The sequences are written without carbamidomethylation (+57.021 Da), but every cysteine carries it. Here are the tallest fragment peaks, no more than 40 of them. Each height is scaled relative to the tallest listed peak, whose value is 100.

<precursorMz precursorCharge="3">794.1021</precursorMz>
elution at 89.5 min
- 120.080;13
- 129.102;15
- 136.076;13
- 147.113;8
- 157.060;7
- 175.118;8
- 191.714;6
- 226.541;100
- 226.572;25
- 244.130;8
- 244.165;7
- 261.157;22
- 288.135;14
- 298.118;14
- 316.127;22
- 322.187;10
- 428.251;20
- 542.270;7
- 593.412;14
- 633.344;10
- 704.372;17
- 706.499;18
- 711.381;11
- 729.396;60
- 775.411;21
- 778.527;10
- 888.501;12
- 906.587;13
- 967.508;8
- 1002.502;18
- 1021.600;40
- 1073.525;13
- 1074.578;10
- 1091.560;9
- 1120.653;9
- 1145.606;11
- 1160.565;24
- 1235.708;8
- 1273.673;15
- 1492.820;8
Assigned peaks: {"147.113": "y1", "261.157": "y2", "633.344": "y5", "704.372": "y6", "775.411": "y7", "888.501": "y8", "1145.606": "y11", "593.412": "b5", "706.499": "b6", "906.587": "b8", "1021.600": "b9", "1120.653": "b10", "1235.708": "b11", "711.381": "b13^2", "1492.820": "b14", "129.102": "y1-H2O", "244.130": "y2-NH3", "175.118": "b3-H2O^2"}
Proposed sequence: RPLLIIAEDVDGEALAACLVNK
Confidence in the match: 99%
Chemical formula: C104H178N28O33S
Theoretical neutral mass: 2379.2832 Da
Share of listed intensity explained: 37%
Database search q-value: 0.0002
From protein: Chaperonin GroL (FOMPIDRAFT_1025637, S8DXD9)
Protein positions: 271-292
Neutral mass: 2379.284 Da
Order taken from the database: R1-I5, A7-E8, G12-E13, C18-V20

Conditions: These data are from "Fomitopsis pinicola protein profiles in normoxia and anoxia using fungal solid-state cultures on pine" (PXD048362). Source organism: Fomitopsis pinicola. The proteins were cleaved with trypsin. The mass spectrometer was Orbitrap Exploris 480.